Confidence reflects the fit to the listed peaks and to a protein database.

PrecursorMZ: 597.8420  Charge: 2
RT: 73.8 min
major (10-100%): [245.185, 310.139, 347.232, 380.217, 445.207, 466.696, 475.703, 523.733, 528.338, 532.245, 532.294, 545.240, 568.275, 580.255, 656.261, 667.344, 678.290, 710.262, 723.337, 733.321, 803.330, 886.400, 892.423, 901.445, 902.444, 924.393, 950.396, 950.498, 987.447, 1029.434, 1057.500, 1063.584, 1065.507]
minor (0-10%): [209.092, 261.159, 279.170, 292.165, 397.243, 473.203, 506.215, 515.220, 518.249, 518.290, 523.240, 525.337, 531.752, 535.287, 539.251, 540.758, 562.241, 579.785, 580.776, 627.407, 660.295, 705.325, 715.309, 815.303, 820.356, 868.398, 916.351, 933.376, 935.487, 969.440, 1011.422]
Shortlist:
1) KYFEVPSVLL	99%
Error: -0.1 ppm
Intensity explained: 33%
Bonds covered: 5 of 9
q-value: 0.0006
Species: Homo sapiens
Neutral mass: 1193.669 Da
Ion assignments: 245.19 [y2]; 292.17 [b2]; 397.24 [internal-PSVL]; 528.34 [y5]; 532.29 [b9²⁺]; 539.25 [internal-YFEV]; 568.28 [b4]; 627.41 [y6]; 667.34 [b5]; 950.50 [b8]; 1063.58 [b9]

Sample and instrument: The biological material was derived from Homo sapiens. Experimental condition: extract: HLA ligand immunoaffinity purification; method: Orbitrap Fusion Lumos DDA. No digest: the peptides were measured without adding a protease. Fragment ions were generated by CID.